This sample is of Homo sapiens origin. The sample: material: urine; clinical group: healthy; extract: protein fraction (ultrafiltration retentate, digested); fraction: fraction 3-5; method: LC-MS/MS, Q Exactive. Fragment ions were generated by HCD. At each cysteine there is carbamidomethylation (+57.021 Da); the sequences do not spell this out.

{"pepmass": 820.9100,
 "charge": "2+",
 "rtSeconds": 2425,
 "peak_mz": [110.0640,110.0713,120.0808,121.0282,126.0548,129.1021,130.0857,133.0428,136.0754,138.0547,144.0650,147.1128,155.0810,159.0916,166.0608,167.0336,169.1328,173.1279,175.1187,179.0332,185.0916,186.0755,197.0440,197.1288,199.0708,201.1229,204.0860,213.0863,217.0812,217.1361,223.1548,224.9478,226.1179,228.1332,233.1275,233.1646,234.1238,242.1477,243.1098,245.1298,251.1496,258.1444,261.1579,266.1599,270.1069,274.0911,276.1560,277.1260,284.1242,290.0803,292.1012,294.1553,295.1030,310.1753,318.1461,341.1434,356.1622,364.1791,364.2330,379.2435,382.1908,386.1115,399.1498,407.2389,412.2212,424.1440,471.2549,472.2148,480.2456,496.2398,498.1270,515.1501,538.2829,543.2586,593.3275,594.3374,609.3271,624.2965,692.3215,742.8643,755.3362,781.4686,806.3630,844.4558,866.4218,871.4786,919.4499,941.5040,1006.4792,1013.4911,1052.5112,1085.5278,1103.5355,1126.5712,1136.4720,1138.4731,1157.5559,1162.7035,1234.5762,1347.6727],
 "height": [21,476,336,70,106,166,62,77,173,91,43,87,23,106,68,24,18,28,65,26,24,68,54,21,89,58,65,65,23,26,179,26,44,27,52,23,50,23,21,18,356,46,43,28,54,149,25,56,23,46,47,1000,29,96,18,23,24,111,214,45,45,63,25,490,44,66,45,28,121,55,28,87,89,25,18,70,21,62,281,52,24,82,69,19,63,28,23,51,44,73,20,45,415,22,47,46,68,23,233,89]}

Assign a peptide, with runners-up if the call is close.
[Carbamyl]-IHIMPSLNPDGFEK
Match confidence: firm
Competing matches: n/a

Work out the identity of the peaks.
y1 (147.1128), y2 (276.1560), y4 (480.2456), y6 (692.3215), y7 (806.3630), y8 (919.4499), y9 (1006.4792), y10 (1103.5355), y11 (1234.5762), y12 (1347.6727), y13++ (742.8643), b2 (294.1553), b3 (407.2389), b4 (538.2829), y1-NH3 (130.0857), y2-H2O (258.1444), y10-H2O (1085.5278), a1 (129.1021), a2 (266.1599), a3 (379.2435), internal SL-CO (173.1279), internal PS (185.0916), internal SL (201.1229), internal PD (213.0863), internal IM-CO (217.1361), internal HI-CO (223.1548), internal LN (228.1332), internal IM (245.1298), internal HI (251.1496), internal PDG (270.1069), internal HIM (382.1908), internal PSLN (412.2212), internal PSLNPD (624.2965), imm H (110.0713), imm F (120.0808)

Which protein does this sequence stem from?
Carboxypeptidase E (CPE, P16870), residues 151 to 164.

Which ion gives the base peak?
The identity of the m/z 294.1553 peak is b2: the first 2 residues (IH), charge 1+.

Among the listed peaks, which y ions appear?
y1, y2, y4, y6, y7, y8, y9, y10, y11, y12 and y13.